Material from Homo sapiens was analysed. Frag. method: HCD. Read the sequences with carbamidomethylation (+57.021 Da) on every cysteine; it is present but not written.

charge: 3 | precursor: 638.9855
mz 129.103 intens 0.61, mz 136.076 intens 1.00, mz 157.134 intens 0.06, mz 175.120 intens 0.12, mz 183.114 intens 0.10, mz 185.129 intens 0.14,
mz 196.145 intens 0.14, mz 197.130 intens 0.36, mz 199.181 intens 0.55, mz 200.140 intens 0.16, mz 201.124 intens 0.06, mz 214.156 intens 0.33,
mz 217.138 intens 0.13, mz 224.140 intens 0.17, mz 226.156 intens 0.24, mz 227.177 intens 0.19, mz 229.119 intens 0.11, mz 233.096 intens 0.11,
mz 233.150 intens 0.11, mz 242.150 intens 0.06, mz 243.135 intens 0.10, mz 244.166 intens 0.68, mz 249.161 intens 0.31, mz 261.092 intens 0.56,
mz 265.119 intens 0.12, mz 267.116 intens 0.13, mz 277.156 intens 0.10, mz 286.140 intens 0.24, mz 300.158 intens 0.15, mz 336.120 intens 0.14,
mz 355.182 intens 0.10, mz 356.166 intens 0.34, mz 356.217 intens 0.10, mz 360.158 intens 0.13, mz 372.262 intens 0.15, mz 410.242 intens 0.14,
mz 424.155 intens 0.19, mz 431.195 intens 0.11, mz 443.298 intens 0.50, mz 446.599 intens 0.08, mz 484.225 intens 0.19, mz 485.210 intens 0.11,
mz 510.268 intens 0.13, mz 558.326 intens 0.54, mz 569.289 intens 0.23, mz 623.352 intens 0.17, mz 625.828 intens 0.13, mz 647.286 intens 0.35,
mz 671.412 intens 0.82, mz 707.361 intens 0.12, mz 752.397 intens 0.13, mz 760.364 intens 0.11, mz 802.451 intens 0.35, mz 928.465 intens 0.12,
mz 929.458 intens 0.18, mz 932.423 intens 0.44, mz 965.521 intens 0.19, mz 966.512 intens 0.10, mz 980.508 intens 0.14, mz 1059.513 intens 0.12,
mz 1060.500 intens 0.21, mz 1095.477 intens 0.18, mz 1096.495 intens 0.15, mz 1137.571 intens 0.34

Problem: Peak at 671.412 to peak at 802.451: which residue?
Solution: Observed 131.039, residue mass 131.040, matched to methionine (M).

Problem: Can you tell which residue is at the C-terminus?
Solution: Lysine, K.

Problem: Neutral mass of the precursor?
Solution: That works out to 1913.935 Da: (m/z − 1.00728) × 3.

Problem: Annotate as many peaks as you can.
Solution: y2 = 244.166, y3 = 372.262, y4 = 443.298, y5 = 558.326, y6 = 671.412, y7 = 802.451, y8 = 965.521, y10 = 1137.571, y10++ = 569.289, y11++ = 625.828, y12++ = 707.361, b2 = 242.150, y1-H2O = 129.103, y2-H2O = 226.156, b2-H2O = 224.140, b3-H2O = 355.182, b3-NH3 = 356.166, b4-H2O = 484.225, b4-NH3 = 485.210, b5-H2O = 647.286, b8-H2O = 932.423, b9-H2O = 1095.477, a2 = 214.156, internal AK = 200.140, internal LD-CO = 201.124, internal LD = 229.119, internal ME-CO = 233.096, internal YL-CO = 249.161, internal ME = 261.092, internal YL = 277.156, internal LGD = 286.140, internal LDA = 300.158, internal GDY = 336.120, internal MLD = 360.158, internal MEY = 424.155, internal MLDA = 431.195, imm. Y = 136.076

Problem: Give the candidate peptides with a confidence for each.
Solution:
1. QLMEYLGDYMLDAKPK [secure]

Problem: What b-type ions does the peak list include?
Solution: b2.